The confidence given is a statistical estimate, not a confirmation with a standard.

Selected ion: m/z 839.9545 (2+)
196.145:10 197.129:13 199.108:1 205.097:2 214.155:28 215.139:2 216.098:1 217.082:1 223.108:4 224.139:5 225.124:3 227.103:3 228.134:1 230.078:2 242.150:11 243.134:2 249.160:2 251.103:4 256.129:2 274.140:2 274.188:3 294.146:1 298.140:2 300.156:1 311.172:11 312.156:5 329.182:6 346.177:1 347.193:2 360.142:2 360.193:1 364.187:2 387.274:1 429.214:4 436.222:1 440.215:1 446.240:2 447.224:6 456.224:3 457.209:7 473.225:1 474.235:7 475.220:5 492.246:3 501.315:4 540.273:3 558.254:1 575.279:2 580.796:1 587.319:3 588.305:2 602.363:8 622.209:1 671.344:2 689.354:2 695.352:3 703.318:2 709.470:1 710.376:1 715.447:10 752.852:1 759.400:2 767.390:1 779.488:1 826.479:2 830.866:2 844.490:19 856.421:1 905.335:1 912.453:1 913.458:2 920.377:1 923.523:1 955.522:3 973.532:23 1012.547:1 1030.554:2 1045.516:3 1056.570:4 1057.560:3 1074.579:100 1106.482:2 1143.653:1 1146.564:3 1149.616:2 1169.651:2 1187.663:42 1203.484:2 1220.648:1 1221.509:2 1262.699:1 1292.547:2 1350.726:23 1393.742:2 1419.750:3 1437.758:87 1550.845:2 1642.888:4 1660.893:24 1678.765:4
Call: QISYITEELTNIVR
How sure: high, 99%
Mods: none; Molecular formula: C74H123N19O25; Precursor error: +0.4 ppm; Backbone bonds with an ion: 12 of 13; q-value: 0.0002; Protein match: Midasin (MDN1, Q12019); Location: 2101-2114; Species: Saccharomyces cerevisiae; Order taken from the database: V13-R14
Fragment ions: 274.188 is y2+, 387.274 is y3+, 501.315 is y4+, 602.363 is y5+, 715.447 is y6+, 844.490 is y7+, 973.532 is y8+, 1074.579 is y9+, 1187.663 is y10+, 1350.726 is y11+, 1437.758 is y12+, 1550.845 is y13+, 242.150 is b2+, 329.182 is b3+, 492.246 is b4+, 826.479 is y7-H2O+, 955.522 is y8-H2O+, 1056.570 is y9-H2O+, 1057.560 is y9-NH3+, 1169.651 is y10-H2O+, 1419.750 is y12-H2O+, 710.376 is y12-H2O++, 224.139 is b2-H2O+, 225.124 is b2-NH3+, 311.172 is b3-H2O+, 312.156 is b3-NH3+, 474.235 is b4-H2O+, 475.220 is b4-NH3+, 587.319 is b5-H2O+, 588.305 is b5-NH3+, 689.354 is b6-NH3+, 214.155 is a2+, 197.129 is int IT-H2O, 215.139 is int IT, 216.098 is int TN, 223.108 is int SY-CO, 228.134 is int NI, 243.134 is int EL, 251.103 is int SY, 346.177 is int ISY-H2O, 360.142 is int TEE, 364.187 is int ISY, 473.225 is int ITEE

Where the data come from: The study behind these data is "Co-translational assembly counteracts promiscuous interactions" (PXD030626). Species: Saccharomyces cerevisiae. Strep-Tactin affinity pull-down eluates reduced (TCEP), alkylated (IAA), S-trap tryptic digestion, OASIS desalting; nano-LC C18 (50 cm) 90 min gradient, data-dependent HCD on Orbitrap Fusion Lumos. The digest was prepared with trypsin. These spectra were measured on Orbitrap Fusion Lumos. Multiply charged fragments may be listed at their singly charged m/z, since the data were charge-deconvoluted.